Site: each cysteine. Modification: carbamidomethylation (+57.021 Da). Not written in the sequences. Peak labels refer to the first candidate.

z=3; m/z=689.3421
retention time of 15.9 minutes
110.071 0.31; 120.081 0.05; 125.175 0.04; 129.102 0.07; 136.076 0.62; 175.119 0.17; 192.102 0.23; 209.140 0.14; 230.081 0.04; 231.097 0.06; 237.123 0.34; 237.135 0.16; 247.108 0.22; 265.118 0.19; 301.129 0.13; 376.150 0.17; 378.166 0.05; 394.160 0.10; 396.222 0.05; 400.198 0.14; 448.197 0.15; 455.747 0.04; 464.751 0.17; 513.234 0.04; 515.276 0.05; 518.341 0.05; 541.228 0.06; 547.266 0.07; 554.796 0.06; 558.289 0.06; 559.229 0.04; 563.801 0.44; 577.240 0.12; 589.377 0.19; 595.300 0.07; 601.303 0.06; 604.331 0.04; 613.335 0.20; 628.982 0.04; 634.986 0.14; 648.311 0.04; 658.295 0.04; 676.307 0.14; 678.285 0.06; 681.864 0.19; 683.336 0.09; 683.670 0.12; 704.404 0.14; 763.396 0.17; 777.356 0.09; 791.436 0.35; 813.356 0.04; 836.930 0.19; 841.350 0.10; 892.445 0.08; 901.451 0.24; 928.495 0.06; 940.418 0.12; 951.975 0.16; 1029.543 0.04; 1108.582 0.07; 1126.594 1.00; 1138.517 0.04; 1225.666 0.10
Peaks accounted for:
175.12 → y1 +R
518.34 → y4 +SKK
589.38 → y5 +A
704.40 → y6 +D
791.44 → y7 +S
396.22 → y7^2
928.50 → y8 +H
464.75 → y8^2
1029.54 → y9 +T
515.28 → y9^2
1126.59 → y10 +P
563.80 → y10^2
1225.67 → y11 +V
613.34 → y11^2
681.86 → y12^2 +H
763.40 → y13^2 +Y
836.93 → y14^2 +F
558.29 → y14^3
901.45 → y15^2 +E
601.30 → y15^3
951.98 → y16^2 +T
634.99 → y16^3
265.12 → b2 +YT
394.16 → b3 +E
541.23 → b4 +F
841.35 → b6 +YH
940.42 → b7 +V
1138.52 → b9 +PT
455.75 → y8-H2O^2
1108.58 → y10-H2O
554.80 → y10-H2O^2
604.33 → y11-H2O^2
892.45 → y15-H2O^2
247.11 → b2-H2O
376.15 → b3-H2O
237.12 → a2
513.23 → a4
813.36 → a6
683.34 → p-H2O^3
683.67 → p-NH3^3
209.14 → int. HV-CO
231.10 → int. TE
237.14 → int. HV
301.13 → int. YH
378.17 → int. TEF
400.20 → int. YHV
448.20 → int. FYH
547.27 → int. FYHV
577.24 → int. EFYH
110.07 → imm H
120.08 → imm F
136.08 → imm Y
Rank 1: YTEFYHVPTHSDASKKR (high)
Mods: none; Calculated mass: 2065.0017 Da; Explained intensity: 90%; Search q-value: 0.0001; Protein: PDZ and LIM domain protein 5 (PDLIM5, Q96HC4); Residues: 247-263; Residues whose order the peaks leave open: S14-K16

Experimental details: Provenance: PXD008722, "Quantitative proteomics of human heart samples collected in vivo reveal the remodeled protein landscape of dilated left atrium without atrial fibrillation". Sample species: Homo sapiens. Experimental condition: material: right atrium biopsy; clinical group: mitral valve regurgitation; fraction: 8. Proteins were cut into peptides with trypsin. Instrument: Q Exactive (fragmentation by HCD).